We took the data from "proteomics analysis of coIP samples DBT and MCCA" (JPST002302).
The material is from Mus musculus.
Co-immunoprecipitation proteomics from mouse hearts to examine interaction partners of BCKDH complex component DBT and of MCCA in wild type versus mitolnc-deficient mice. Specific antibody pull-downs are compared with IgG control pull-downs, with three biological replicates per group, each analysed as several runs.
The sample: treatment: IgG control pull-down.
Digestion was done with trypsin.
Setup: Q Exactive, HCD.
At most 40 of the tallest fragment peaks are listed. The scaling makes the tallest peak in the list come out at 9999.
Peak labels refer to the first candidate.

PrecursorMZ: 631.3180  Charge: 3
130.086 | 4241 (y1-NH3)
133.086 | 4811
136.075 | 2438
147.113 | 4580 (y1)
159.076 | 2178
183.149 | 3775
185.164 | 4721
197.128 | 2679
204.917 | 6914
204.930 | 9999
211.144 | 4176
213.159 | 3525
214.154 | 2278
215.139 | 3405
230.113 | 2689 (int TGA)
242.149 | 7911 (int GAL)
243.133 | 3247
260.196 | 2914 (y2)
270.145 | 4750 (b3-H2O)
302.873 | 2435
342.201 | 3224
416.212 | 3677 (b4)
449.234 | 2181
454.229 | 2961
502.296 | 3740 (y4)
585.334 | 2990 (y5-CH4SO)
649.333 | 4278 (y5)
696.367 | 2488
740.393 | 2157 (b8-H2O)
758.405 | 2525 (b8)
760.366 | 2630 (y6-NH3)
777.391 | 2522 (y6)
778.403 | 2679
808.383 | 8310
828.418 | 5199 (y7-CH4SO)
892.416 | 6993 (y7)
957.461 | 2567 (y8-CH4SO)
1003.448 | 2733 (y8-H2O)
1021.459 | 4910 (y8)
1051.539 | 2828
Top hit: SSIQITGALEDQM(ox)NQLK - 99%
Modifications: oxidation on M13 | Monoisotopic mass: 1890.9357 Da | Bonds covered: 9 of 16 | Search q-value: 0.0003 | Protein: Alpha-actinin-2 (Actn2, Q9JI91) | Protein positions: 663-679 | Neutral mass: 1890.932 Da